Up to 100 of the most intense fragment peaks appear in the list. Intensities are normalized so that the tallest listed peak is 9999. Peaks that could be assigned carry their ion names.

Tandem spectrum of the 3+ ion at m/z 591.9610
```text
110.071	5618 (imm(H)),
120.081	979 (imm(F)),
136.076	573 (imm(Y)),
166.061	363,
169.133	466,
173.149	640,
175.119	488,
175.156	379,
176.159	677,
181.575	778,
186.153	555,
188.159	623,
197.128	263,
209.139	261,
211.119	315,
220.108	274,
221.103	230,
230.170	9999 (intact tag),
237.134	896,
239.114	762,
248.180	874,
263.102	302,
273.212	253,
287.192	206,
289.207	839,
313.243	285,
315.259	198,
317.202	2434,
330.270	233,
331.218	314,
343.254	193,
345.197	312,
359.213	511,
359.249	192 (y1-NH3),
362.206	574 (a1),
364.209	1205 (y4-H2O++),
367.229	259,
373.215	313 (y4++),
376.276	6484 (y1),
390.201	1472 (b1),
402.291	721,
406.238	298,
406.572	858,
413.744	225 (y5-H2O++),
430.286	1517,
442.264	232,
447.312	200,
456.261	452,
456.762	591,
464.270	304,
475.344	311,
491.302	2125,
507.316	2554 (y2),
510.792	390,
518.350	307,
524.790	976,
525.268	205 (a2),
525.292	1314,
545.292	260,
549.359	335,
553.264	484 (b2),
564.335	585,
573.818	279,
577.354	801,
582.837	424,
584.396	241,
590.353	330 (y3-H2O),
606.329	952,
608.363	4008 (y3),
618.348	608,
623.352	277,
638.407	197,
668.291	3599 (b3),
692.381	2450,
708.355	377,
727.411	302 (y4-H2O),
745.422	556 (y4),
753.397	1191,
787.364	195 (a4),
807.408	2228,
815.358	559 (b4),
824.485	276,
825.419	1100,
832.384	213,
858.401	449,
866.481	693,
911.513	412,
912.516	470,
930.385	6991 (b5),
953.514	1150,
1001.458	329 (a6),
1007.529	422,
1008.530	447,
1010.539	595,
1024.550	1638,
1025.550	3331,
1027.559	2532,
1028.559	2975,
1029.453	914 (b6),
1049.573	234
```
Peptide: [TMT6plex]-C[Carbamidomethyl]YDFDVHTMK[TMT6plex]
P(correct): 99%
Theoretical neutral mass: 1772.8632 Da
Cleavages seen: 9 of 9

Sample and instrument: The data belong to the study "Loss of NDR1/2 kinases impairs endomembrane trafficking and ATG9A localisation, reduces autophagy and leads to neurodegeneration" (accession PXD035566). The sample was prepared from Mus musculus. The sample: strain: C57BL/6J background; material: hippocampus; time: postnatal day 20; extract: total proteome (phospho-enrichment flow-through), high-pH reversed-phase fraction; tmt mix: 5 control and 5 Ndr1/2 double knockout hippocampi; fraction: high-pH fraction 4. Enzyme used for proteolysis: trypsin. Recorded with HCD fragmentation (instrument: Orbitrap Eclipse).